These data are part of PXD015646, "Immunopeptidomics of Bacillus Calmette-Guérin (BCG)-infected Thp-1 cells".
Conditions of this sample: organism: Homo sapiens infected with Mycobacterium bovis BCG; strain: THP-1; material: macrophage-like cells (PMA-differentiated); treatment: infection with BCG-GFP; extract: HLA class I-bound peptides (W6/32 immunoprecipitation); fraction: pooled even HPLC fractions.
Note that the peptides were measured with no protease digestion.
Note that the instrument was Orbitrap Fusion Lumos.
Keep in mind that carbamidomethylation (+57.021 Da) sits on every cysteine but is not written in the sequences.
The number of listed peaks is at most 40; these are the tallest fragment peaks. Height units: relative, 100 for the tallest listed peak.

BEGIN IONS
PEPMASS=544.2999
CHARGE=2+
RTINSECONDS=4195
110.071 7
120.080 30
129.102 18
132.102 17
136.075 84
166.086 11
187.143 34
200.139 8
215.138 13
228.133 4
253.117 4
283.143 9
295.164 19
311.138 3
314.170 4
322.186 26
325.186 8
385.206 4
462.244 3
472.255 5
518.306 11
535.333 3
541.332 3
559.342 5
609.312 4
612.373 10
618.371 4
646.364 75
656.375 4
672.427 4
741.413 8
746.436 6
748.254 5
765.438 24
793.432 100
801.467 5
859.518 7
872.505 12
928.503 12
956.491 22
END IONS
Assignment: ALHPVQFYL, probability 99%
PTMs: none | Calculated monoisotopic mass: 1086.5862 Da | Precursor error: -0.9 ppm | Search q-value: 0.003 | Precursor neutral mass: 1086.585 Da | Residues whose order the peaks leave open: A1-H3, P4-V5
Peak labels: Imm-H 110.071, Imm-F 120.080, y1 132.102, Imm-Y 136.075, internal VQ-CO 200.139, internal VQ 228.133, internal FY-CO 283.143, y2 295.164, internal FY 311.138, b3 322.186, internal PVQ 325.186, internal HPVQ 462.244, internal PVQF 472.255, b5 518.306, a6 618.371, b6 646.364, a7 765.438, b7 793.432, a8 928.503, b8 956.491